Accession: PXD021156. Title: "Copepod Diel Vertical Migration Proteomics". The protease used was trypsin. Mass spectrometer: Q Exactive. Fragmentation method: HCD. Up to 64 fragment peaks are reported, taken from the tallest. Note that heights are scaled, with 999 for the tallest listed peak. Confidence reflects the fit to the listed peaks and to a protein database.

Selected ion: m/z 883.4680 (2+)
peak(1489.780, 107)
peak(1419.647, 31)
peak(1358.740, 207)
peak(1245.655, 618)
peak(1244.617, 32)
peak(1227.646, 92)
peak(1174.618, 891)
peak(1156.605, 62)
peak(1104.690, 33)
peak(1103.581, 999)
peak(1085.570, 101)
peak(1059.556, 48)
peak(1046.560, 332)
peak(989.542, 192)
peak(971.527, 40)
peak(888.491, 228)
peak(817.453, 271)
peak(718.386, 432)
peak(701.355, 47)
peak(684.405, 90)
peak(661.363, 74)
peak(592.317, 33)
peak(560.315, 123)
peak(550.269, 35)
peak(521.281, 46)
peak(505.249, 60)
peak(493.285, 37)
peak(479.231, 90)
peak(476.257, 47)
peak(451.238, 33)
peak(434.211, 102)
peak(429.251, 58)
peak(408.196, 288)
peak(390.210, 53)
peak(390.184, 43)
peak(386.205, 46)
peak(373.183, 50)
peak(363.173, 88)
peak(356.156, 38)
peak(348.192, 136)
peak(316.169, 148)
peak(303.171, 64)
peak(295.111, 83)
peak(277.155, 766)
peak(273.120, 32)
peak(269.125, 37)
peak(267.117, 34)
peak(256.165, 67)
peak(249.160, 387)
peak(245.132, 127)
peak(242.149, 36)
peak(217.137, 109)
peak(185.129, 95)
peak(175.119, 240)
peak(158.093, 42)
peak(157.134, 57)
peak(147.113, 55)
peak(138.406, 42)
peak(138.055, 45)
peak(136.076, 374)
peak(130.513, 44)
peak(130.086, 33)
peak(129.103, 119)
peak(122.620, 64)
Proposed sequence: LYMLAAGGTAVGTGLNTR 99%
Modifications: none
Mass error: +1.2 ppm
Explained intensity: 85%
Bond coverage: 14 of 17
Precursor neutral mass: 1764.921 Da
Residues the ladder does not order: L1-Y2, G14-L15, N16-T17
Annotated peaks: imm(Y) 136.076, internal LA-CO 157.134, y1-NH3 158.093, y1 175.119, internal LA 185.129, internal ML-CO 217.137, internal ML 245.132, a2 249.160, internal LAA 256.165, internal YM-CO 267.117, b2 277.155, internal YM 295.111, internal MLA 316.169, y3-NH3 373.183, internal TGLN 386.205, b3-H2O 390.184, y3 390.210, b3 408.196, internal YMLA 479.231, a4 493.285, b4 521.281, y5 560.315, b5 592.317, y6 661.363, y7-NH3 701.355, y7 718.386, y8 817.453, y9 888.491, y10-H2O 971.527, y10 989.542, y11 1046.560, y12-H2O 1085.570, y12 1103.581, y13-H2O 1156.605, y13 1174.618, y14-H2O 1227.646, y14 1245.655, y15 1358.740, y16 1489.780